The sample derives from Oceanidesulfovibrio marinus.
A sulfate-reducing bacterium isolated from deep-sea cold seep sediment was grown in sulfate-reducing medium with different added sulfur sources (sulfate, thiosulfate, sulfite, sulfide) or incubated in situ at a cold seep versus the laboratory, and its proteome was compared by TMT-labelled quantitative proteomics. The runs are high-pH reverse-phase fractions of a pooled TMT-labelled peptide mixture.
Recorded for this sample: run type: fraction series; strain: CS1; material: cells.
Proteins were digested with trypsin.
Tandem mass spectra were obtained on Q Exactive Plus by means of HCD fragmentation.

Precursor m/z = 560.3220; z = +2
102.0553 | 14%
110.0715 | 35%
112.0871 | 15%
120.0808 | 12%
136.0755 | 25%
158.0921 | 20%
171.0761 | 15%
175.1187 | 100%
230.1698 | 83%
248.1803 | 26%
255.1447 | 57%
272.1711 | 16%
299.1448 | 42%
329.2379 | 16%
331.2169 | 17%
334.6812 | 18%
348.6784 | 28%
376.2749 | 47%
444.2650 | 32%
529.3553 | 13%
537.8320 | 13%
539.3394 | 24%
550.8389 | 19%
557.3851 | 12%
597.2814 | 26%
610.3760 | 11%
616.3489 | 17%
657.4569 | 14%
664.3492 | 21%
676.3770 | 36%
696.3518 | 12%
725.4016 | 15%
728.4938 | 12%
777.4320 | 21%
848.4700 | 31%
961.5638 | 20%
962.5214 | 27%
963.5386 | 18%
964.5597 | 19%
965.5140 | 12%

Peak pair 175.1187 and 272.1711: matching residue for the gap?
Subtraction gives 97.0524, which matches the residue mass of proline (P) (97.0528).

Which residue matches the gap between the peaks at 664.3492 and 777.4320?
Measured gap 113.0828 versus residue mass 113.0841: a match to leucine or isoleucine (L/I).

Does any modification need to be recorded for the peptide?
Yes, report a TMT 6/10/11-plex tag on the N-terminus.

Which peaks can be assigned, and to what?
175.1187 [y1 +R]; 272.1711 [y2 +P]; 676.3770 [y6]; 329.2379 [b1 +(+229.16)-V]; 444.2650 [b2 +D]; 664.3492 [b4 +GY]; 777.4320 [b5 +L]; 848.4700 [b6 +A]; 158.0921 [y1-NH3]; 255.1447 [y2-NH3]; 112.0871 [Imm-R-NH3]; 136.0755 [Imm-Y]; 230.1698 [whole tag]

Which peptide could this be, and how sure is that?
(+229.16)-VDGYLAPR
Probability: 0.99

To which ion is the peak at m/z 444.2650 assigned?
That's b2 at m/z 444.2650, in other words the first 2 residues (VD), charge 1+.

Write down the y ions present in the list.
y1, y2 and y6.

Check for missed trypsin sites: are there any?
No missed sites.

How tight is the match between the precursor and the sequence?
That is an error of +0.7 ppm, since the calculated m/z is 560.3216.